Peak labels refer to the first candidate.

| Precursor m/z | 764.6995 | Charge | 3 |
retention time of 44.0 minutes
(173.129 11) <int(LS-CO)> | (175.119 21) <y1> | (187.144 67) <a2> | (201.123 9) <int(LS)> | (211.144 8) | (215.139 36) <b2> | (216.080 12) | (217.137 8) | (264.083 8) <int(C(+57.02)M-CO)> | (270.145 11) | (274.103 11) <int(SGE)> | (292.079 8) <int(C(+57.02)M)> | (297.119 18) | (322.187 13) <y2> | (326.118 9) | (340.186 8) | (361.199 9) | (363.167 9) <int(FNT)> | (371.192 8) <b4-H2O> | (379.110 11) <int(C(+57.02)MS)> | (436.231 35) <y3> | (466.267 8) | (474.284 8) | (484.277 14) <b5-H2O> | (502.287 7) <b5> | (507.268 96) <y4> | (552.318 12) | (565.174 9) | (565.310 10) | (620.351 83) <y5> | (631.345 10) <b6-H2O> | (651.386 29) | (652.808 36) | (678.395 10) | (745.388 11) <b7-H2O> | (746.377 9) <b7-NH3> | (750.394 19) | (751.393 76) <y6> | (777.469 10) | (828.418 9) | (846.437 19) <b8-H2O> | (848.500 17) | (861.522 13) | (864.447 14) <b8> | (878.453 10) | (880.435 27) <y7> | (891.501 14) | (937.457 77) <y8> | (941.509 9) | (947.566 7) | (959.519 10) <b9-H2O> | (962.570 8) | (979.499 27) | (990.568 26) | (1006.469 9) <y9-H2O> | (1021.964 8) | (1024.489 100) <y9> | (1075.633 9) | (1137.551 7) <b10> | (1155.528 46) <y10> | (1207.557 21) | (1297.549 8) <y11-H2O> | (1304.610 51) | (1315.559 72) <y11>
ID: TLSSLFNTIC(+57.02)MSGEMLANFR
Posterior probability: 0.99
PTMs: carbamidomethylation on C10 | Molecular formula: C98H158N26O31S3 | Calculated mass: 2291.0748 Da | Explained intensity: 67% | Observed mass: 2291.077 Da | Order not shown by the fragments: T1-L2, S3-L5, F6-T8

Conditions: The origin of the sample is Homo sapiens. Conditions of this sample: strain: HEK293T; material: cells; treatment: control immunoprecipitation. Enzymatic digestion was performed using trypsin. The fragmentation method was HCD.